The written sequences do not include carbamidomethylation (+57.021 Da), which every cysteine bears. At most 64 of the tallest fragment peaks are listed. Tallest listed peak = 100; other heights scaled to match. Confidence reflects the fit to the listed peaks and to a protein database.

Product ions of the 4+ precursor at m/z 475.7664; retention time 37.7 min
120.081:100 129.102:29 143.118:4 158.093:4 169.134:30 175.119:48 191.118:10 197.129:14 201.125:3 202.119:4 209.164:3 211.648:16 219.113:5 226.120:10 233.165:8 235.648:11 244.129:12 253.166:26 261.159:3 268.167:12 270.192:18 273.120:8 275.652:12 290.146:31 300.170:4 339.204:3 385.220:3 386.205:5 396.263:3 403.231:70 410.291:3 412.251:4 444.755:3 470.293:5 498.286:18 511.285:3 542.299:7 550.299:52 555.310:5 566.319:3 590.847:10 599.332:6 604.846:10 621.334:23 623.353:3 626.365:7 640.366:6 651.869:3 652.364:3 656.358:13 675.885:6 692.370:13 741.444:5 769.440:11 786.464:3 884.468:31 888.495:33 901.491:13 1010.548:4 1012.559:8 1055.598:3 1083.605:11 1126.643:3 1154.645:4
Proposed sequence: LRPMTGLDKPVAAFLDR
Probability correct: 0.99
Error: -1.9 ppm | Share of listed intensity explained: 81% | Cleavages seen: 14 of 16 | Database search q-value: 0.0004 | Taxon: Escherichia coli | Residues the ladder does not order: L1-R2, P3-M4
Interpreted peaks: 120.081 -> imm. F; 158.093 -> y1-17; 169.134 -> internal PV-28; 175.119 -> y1; 191.118 -> internal AF-28; 197.129 -> internal PV; 202.119 -> y3^2; 219.113 -> internal AF; 233.165 -> internal FL-28; 244.129 -> internal DK; 253.166 -> b2-17; 261.159 -> internal FL; 268.167 -> internal PVA; 270.192 -> b2; 273.120 -> y2-17; 275.652 -> y4^2; 290.146 -> y2; 300.170 -> b5^2; 339.204 -> internal PVAA; 385.220 -> b7^2; 386.205 -> y3-17; 396.263 -> internal KPVA; 403.231 -> y3; 444.755 -> y8^2; 470.293 -> a4; 498.286 -> b4; 550.299 -> y4; 555.310 -> b10^2; 566.319 -> y10^2; 599.332 -> b5; 604.846 -> b11^2; 621.334 -> y5; 640.366 -> b12^2; 656.358 -> b6; 675.885 -> b13^2; 692.370 -> y6; 741.444 -> a7; 769.440 -> b7; 884.468 -> b8; 888.495 -> y8; 1012.559 -> b9

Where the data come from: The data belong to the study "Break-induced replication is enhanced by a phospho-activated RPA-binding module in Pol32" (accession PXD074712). Species in the dataset: Escherichia coli and Saccharomyces cerevisiae. Digestion enzyme: trypsin. Fragmentation was carried out by HCD, with Orbitrap Exploris 480 as the instrument.